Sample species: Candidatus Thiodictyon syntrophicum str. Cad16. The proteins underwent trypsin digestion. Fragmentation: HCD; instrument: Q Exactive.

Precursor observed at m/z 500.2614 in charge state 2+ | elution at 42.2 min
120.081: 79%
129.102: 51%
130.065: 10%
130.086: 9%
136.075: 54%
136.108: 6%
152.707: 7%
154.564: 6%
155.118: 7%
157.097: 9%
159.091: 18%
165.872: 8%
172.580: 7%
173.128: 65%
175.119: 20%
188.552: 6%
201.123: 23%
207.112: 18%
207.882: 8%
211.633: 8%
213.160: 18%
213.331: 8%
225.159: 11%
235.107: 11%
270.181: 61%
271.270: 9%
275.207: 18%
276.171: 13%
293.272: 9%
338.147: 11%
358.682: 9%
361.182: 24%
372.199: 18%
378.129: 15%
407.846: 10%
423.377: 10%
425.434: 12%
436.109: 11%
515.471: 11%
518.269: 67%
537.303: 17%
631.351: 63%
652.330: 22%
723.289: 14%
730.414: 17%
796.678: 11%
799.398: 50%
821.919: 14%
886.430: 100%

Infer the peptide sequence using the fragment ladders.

Precursor (2+) at m/z 500.2614: neutral mass 998.508 Da.

Here is the y series, read from the C-terminus and starting from water plus a proton (19.018):
y2 275.207: +256.189 = perhaps K + K
y4 537.303: +262.096 = a gap that could be D + F, or M + M
y5 652.330: +115.027 = D
y6 799.398: +147.068 = F
y7 886.430: +87.032 = S
Gap from the last y ion to MH+: 113.09 = L/I

Together the steps give LSFD[gap 262.096][gap 256.189], with each open stretch written as its mass. Leu and Ile weigh the same, so both are written L.

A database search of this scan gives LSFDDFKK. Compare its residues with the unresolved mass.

262.096: DF, 262.095 by calculation
256.189: KK, 256.190 by calculation
Peptide mass: 998.507 Da (calculated).

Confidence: confident
Labelled peaks: 120.081 is F immonium, 129.102 is y(1)-18, 130.086 is y(1)-17, 173.128 is a(2), 201.123 is b(2), 275.207 is y(2), 378.129 is FDD internal, 537.303 is y(4), 652.330 is y(5), 799.398 is y(6), 886.430 is y(7)